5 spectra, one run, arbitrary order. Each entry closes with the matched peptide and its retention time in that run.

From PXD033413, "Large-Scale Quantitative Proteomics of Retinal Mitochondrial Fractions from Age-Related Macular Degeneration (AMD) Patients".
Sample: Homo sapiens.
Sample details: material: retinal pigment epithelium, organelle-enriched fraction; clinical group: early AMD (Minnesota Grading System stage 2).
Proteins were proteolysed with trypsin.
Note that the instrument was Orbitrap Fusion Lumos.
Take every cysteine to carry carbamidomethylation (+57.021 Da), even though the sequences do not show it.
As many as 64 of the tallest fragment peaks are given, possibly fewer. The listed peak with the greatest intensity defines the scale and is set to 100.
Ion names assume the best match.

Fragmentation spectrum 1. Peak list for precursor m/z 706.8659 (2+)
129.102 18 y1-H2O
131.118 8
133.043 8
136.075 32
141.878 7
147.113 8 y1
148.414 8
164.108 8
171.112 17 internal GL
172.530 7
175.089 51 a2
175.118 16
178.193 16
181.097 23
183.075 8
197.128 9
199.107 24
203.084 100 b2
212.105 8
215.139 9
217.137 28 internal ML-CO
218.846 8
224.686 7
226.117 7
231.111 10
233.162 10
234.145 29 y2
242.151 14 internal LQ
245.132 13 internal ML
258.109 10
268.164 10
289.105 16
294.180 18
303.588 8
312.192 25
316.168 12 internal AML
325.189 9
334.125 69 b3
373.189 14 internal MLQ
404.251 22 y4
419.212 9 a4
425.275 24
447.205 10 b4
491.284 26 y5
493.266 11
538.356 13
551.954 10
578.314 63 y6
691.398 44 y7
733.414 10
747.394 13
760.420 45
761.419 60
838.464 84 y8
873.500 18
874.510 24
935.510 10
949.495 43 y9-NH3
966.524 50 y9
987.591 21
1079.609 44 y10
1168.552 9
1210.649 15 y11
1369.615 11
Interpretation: MAMLQFISSGLSK, probability 0.99
Recorded at 124.8 min

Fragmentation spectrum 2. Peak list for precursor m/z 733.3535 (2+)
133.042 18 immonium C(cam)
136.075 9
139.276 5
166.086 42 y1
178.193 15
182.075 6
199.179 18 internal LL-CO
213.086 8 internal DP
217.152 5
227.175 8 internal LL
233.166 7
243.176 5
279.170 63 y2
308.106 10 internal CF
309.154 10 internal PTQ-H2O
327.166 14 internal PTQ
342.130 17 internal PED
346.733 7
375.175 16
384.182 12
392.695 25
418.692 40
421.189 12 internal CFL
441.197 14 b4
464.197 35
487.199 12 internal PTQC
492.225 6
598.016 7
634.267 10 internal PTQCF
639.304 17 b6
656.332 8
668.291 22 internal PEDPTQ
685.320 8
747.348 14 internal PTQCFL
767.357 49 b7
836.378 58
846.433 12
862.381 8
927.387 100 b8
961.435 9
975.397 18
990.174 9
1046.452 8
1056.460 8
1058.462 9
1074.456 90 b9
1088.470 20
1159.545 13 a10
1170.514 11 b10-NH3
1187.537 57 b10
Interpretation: VPEDPTQCFLLF, probability 0.98
Recorded at 143.7 min

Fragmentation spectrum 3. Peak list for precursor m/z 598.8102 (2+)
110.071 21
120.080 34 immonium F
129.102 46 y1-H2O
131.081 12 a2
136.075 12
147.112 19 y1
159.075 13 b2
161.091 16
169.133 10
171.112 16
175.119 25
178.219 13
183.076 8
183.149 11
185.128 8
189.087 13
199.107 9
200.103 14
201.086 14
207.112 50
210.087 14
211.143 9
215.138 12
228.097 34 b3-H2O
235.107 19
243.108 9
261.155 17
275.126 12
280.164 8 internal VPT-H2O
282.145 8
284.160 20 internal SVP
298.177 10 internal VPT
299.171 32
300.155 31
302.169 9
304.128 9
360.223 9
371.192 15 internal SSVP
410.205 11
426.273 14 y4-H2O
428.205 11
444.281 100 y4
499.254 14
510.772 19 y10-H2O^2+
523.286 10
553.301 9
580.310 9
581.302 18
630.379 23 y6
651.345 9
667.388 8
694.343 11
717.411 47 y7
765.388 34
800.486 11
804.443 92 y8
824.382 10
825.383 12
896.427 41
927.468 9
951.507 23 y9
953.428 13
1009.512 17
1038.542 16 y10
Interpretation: ASSFSSSVPTVK, probability 0.99
Recorded at 42.3 min

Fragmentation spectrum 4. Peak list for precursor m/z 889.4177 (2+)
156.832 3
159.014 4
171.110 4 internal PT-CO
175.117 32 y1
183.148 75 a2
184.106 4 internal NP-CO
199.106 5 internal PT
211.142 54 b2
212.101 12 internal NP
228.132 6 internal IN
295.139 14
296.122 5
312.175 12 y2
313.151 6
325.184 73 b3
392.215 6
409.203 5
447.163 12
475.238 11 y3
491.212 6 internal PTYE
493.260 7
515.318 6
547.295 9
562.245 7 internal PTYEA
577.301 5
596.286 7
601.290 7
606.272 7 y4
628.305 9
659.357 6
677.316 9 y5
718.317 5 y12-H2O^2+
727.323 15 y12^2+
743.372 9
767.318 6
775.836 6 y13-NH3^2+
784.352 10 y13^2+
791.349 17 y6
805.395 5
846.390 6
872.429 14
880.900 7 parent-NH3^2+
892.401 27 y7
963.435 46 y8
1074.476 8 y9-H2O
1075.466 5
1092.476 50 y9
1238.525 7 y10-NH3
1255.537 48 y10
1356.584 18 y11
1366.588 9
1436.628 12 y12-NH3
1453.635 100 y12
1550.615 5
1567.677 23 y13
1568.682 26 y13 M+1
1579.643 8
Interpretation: PINPTYEATNAMYHR, probability 0.99
Recorded at 48.7 min

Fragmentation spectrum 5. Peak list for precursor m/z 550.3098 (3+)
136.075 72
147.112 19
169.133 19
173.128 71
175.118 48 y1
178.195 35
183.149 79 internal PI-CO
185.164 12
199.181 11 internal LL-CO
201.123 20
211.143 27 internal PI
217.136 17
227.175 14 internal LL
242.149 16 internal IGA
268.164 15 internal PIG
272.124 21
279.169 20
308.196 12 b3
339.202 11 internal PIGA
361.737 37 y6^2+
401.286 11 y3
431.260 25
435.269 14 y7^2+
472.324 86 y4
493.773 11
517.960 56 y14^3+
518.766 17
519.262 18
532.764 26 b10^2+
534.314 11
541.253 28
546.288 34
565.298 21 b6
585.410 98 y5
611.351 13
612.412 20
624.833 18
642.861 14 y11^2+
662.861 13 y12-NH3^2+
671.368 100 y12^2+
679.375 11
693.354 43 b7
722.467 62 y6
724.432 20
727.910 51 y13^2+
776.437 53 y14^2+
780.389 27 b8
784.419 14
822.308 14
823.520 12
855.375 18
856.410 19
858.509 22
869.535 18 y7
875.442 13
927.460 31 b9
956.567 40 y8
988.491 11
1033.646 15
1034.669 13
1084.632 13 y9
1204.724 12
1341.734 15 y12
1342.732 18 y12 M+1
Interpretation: PPIGAEQSFHLALLR, probability 0.99
Recorded at 93.0 min